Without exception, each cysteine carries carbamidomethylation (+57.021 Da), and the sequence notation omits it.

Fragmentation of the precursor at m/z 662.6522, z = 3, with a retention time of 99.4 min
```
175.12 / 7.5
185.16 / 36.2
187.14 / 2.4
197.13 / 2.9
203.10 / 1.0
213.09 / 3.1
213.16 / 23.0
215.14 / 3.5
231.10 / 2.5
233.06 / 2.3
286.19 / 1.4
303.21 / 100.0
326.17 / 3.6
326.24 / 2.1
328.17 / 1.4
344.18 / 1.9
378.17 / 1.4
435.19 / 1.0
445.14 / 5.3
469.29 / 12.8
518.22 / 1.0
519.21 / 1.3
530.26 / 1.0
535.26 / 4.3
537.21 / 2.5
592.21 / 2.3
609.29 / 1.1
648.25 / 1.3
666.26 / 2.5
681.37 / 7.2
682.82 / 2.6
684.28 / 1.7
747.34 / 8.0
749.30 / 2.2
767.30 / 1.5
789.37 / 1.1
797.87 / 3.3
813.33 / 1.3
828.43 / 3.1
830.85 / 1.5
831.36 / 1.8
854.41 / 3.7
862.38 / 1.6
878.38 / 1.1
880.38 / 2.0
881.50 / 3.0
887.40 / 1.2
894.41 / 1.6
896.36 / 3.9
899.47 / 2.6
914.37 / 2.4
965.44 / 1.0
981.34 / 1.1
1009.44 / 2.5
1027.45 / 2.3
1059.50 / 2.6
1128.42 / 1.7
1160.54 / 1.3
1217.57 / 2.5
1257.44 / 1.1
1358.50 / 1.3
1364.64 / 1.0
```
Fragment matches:
  175.12 y1
  535.26 y4
  1217.57 b12
  1364.64 b13
  530.26 b5-H2O
Ranked matches: {"EGVYVMVGADVPFSSCLR": "speculative, 30%", "IVLRSDSSSCLDSSQFGK": "speculative, 30%"}

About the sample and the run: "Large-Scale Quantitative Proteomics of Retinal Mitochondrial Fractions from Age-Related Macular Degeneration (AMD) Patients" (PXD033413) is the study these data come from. The sample is from Homo sapiens. Experimental condition: material: retinal pigment epithelium, organelle-enriched fraction; clinical group: early AMD (Minnesota Grading System stage 2). Protein cleavage by trypsin. Acquisition was done on Orbitrap Fusion Lumos.